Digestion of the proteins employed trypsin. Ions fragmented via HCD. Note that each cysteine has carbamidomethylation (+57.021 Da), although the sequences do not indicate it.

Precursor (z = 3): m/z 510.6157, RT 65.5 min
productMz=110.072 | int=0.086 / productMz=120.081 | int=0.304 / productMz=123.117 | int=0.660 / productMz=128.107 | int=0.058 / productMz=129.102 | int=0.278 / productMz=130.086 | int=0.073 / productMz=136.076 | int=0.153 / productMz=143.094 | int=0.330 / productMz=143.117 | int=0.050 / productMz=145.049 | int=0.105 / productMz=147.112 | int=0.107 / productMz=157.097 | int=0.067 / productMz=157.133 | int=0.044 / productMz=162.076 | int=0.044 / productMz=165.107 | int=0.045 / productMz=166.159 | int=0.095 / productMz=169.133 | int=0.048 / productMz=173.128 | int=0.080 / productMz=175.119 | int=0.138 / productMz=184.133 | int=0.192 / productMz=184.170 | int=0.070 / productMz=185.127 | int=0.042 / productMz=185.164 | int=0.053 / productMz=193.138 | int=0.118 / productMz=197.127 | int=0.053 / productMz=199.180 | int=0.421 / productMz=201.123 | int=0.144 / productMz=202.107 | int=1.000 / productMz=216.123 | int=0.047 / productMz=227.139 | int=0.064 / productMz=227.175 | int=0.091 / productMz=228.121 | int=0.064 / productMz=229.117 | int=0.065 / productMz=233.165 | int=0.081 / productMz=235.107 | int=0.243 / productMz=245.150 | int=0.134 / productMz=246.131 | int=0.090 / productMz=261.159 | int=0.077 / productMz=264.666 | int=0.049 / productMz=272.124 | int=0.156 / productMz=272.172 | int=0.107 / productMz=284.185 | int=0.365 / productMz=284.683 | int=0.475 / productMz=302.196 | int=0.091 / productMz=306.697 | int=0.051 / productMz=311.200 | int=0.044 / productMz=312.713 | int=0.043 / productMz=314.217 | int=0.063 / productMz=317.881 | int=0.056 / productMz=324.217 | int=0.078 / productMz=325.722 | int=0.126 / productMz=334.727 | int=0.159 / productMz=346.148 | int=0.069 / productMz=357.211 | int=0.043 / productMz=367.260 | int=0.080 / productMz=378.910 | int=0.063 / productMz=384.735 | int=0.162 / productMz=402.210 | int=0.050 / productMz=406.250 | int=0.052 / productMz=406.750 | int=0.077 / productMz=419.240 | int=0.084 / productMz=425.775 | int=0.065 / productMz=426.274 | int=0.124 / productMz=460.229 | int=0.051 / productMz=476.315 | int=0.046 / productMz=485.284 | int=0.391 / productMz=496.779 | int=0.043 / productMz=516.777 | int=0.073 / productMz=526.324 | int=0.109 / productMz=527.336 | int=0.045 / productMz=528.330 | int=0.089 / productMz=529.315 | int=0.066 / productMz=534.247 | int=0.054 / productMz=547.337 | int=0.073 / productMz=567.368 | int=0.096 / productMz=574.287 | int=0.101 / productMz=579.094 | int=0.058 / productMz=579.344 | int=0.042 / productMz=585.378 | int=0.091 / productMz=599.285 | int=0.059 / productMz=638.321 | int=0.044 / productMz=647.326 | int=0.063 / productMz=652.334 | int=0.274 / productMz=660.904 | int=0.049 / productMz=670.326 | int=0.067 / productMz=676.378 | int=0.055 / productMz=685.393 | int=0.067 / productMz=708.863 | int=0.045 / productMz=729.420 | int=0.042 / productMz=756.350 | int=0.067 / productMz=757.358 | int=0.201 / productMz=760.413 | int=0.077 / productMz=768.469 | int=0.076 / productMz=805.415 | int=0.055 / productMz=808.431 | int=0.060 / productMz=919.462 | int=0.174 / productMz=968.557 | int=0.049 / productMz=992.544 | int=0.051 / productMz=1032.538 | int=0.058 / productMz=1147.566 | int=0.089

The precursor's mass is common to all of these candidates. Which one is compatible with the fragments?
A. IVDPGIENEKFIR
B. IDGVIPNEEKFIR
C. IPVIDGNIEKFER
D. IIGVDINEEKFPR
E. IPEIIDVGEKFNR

Result: D, IIGVDINEEKFPR.

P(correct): 0.99
Peak assignments: 175.12: y1, 272.17: y2, 419.24: y3, 547.34: y4, 676.38: y5, 805.42: y6, 919.46: y7, 460.23: y7^2, 1032.54: y8, 516.78: y8^2, 1147.57: y9, 574.29: y9^2, 652.33: y11^2, 227.18: b2, 402.21: y3-NH3, 199.18: a2, 120.08: F immonium